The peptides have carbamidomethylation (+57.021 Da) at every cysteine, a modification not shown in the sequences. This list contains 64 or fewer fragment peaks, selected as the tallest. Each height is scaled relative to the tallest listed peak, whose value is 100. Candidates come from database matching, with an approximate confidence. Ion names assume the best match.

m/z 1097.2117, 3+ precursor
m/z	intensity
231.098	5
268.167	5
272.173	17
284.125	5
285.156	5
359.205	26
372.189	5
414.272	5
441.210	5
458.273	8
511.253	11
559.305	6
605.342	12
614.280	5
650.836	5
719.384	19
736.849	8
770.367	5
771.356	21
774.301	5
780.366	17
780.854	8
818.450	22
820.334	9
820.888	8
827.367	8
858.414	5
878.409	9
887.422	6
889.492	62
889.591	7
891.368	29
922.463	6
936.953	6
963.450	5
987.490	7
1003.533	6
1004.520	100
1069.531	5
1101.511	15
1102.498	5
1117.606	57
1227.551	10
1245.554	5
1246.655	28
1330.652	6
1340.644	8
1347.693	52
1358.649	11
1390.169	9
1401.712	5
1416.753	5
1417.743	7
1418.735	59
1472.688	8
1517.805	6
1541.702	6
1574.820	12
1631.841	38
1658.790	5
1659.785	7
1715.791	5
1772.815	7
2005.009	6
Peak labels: 272.173 is y2, 359.205 is y3, 458.273 is y4, 605.342 is y5, 719.384 is y6, 818.450 is y7, 889.492 is y8, 1004.520 is y9, 1117.606 is y10, 559.305 is y10(2+), 1246.655 is y11, 1347.693 is y12, 1418.735 is y13, 1517.805 is y14, 1574.820 is y15, 1631.841 is y16, 820.334 is b7, 891.368 is b8, 1101.511 is b10, 1245.554 is b12, 1358.649 is b13, 1472.688 is b14, 736.849 is b14(2+), 780.366 is b15(2+), 1658.790 is b16, 1715.791 is b17, 858.414 is b17(2+), 1772.815 is b18, 987.490 is y9-NH3, 1330.652 is y12-NH3, 1401.712 is y13-NH3, 827.367 is b8-CH4SO, 1227.551 is b12-H2O, 614.280 is b12-H2O(2+), 1340.644 is b13-H2O, 1541.702 is b15-H2O, 771.356 is b15-H2O(2+), 820.888 is b16-H2O(2+), 878.409 is b18-NH3(2+), 963.450 is b20-NH3(2+), 231.098 is internal TE, 268.167 is internal PLG, 285.156 is internal AVN, 372.189 is internal GSLN, 1659.785 is b16+i
Top hit: AAEYM[Oxidation]THAPLGSLNSVGGVATEIN[Deamidated]AVNFVSPR - 95%
Elemental formula: C143H225N39O48S | Calculated monoisotopic mass: 3288.6085 Da | Precursor error: +1.5 ppm | Share of listed intensity explained: 87% | Bonds covered: 22 of 31 | Order taken from the database: A1-H7, P9-L10, G11-S12, P31-R32

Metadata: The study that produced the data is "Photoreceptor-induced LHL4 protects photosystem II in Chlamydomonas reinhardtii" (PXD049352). The specimen is from Chlamydomonas reinhardtii. Mildly lysed cells crosslinked with DMTMM, thylakoids purified and separated by BN-PAGE; LHL4 bands excised, re-crosslinked, in-gel digested; 180 min LC gradient, Orbitrap Exploris 480, stepped HCD, charge 3-8. Proteins were subjected to digestion with trypsin. Mass spectrometer used: Orbitrap Exploris 480.